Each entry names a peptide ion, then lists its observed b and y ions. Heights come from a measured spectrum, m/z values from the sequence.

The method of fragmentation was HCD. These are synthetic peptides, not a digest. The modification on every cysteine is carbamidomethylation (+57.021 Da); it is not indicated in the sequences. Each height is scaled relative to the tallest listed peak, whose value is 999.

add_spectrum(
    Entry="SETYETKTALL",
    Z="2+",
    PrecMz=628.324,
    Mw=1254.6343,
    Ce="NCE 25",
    peak_list=[(132.102, 441, "y1"), (217.082, 927, "b2"), (245.186, 440, "y2"), (318.130, 573, "b3"), (481.193, 107, "b4"), (506.235, 119, "b9++"), (520.287, 256, "y9++"), (545.366, 222, "y5"), (562.777, 202, "b10++"), (610.235, 75, "b5"), (646.413, 501, "y6"), (711.283, 67, "b6"), (775.456, 999, "y7"), (938.519, 701, "y8"), (940.426, 126, "b8"), (1011.463, 920, "b9"), (1039.567, 764, "y9"), (1124.547, 512, "b10")]
)

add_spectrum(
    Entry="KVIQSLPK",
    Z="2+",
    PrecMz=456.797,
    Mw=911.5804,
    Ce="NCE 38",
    peak_list=[(147.113, 187, "y1"), (228.171, 52, "b2"), (235.160, 7, "b4++"), (244.166, 999, "y2"), (341.255, 41, "b3"), (357.250, 79, "y3"), (444.282, 106, "y4"), (469.313, 20, "b4"), (556.345, 55, "b5"), (572.340, 82, "y5"), (669.429, 37, "b6"), (685.424, 229, "y6"), (766.482, 3, "b7"), (784.493, 81, "y7")]
)

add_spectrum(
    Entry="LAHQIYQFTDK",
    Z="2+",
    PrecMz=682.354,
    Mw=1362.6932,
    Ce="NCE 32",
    peak_list=[(147.113, 167, "y1"), (185.128, 29, "b2"), (262.140, 207, "y2"), (322.187, 440, "b3"), (363.187, 194, "y3"), (427.730, 14, "b7++"), (450.246, 279, "b4"), (501.264, 5, "b8++"), (510.256, 202, "y4"), (521.764, 9, "y8++"), (551.788, 4, "b9++"), (563.330, 174, "b5"), (590.293, 999, "y9++"), (625.812, 155, "y10++"), (638.314, 103, "y5"), (726.393, 88, "b6"), (801.378, 347, "y6"), (854.452, 78, "b7"), (914.462, 406, "y7"), (1001.520, 40, "b8"), (1042.520, 379, "y8"), (1102.568, 17, "b9"), (1179.579, 55, "y9"), (1217.595, 20, "b10"), (1250.616, 13, "y10")]
)

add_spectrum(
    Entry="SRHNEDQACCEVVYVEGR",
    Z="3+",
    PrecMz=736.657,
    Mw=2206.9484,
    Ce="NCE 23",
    peak_list=[(175.119, 29, "y1"), (232.140, 149, "y2"), (361.183, 125, "y3"), (434.189, 126, "b7++"), (460.251, 157, "y4"), (469.707, 232, "b8++"), (549.723, 156, "b9++"), (555.766, 33, "y9++"), (623.315, 537, "y5"), (629.738, 145, "b10++"), (635.781, 42, "y10++"), (694.259, 748, "b11++"), (722.383, 629, "y6"), (735.329, 80, "y12++"), (739.312, 126, "b6"), (743.794, 999, "b12++"), (793.328, 677, "b13++"), (821.452, 319, "y7"), (867.370, 35, "b7"), (874.859, 239, "b14++"), (924.394, 126, "b15++"), (938.407, 130, "b8"), (950.494, 158, "y8"), (982.915, 37, "y16++"), (988.915, 82, "b16++"), (1110.525, 222, "y9"), (1270.555, 100, "y10"), (1341.593, 29, "y11")]
)

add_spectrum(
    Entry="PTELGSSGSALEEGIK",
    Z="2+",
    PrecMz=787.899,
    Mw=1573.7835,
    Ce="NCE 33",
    peak_list=[(147.113, 183, "y1"), (199.108, 459, "b2"), (260.197, 66, "y2"), (317.218, 221, "y3"), (328.150, 849, "b3"), (441.234, 213, "b4"), (446.261, 256, "y4"), (498.256, 58, "b5"), (539.275, 32, "y11++"), (575.304, 241, "y5"), (585.288, 36, "b6"), (672.320, 36, "b7"), (688.388, 177, "y6"), (729.341, 31, "b8"), (739.373, 28, "y15++"), (759.425, 139, "y7"), (816.373, 23, "b9"), (846.457, 101, "y8"), (887.411, 33, "b10"), (903.478, 300, "y9"), (990.510, 390, "y10"), (1000.495, 34, "b11"), (1077.542, 340, "y11"), (1129.537, 31, "b12"), (1134.564, 999, "y12"), (1247.648, 477, "y13"), (1315.601, 33, "b14"), (1376.690, 266, "y14"), (1477.738, 149, "y15")]
)